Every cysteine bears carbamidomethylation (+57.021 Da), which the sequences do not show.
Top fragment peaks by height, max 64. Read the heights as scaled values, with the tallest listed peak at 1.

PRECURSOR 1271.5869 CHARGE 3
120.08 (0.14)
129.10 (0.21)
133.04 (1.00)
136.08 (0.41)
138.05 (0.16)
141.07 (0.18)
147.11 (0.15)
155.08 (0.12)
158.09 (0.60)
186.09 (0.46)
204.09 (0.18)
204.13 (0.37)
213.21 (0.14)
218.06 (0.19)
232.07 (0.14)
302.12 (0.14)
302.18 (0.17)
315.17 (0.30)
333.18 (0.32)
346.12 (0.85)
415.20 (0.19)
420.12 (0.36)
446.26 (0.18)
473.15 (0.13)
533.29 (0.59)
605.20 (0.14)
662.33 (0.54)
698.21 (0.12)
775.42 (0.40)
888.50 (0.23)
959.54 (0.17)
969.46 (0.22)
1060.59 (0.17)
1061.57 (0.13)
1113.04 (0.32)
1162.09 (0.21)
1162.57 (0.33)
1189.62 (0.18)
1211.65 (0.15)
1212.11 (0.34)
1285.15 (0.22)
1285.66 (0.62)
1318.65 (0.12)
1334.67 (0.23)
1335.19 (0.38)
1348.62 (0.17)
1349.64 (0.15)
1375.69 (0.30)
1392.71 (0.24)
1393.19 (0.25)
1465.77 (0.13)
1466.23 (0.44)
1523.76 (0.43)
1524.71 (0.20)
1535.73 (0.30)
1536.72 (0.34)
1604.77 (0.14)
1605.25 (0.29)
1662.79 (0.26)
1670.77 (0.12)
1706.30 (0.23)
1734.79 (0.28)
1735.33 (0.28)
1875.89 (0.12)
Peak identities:
immonium F	120.08
y1-H2O	129.10
immonium C(cam)	133.04
immonium Y	136.08
y1	147.11
a2	158.09
b2	186.09
y2	204.13
int. CG	218.06
int. AC	232.07
y3-H2O	315.17
y3	333.18
b3	346.12
int. CGSD	420.12
y4	446.26
b5-NH3	473.15
y5	533.29
b6	605.20
y6	662.33
y7	775.42
y8	888.50
y9	959.54
y10	1060.59
y22++	1162.09
y11	1189.62
y24++	1285.15
y24++ iso1	1285.66
y12	1318.65
y25++	1334.67
y13	1375.69
y14	1535.73
y29++	1604.77
Best candidate: NACGSDYDFDVFVVRGAGAYICGEETALIESIEGK
Estimated confidence: 99%
PTMs: only the fixed ones
Formula: C165H250N42O58S2
Share of listed intensity explained: 59%
Bond coverage: 20 of 34
Protein: NADH dehydrogenase [ubiquinone] flavoprotein 1, mitochondrial (Ndufv1, Q91YT0)
Position in protein: 185-219
Taxon: Mus musculus
Observed mass: 3811.739 Da
Residues the ladder does not order: N1-A2, G4-D6, Y7-D10, F12-V13, V14-I21

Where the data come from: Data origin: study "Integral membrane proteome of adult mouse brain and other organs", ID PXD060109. Sample source (organism): Mus musculus. Conditions of this sample: genotype: wild type; material: heart; extract: integral membrane fraction (carbonate-extracted); time: adult. enzyme=trypsin.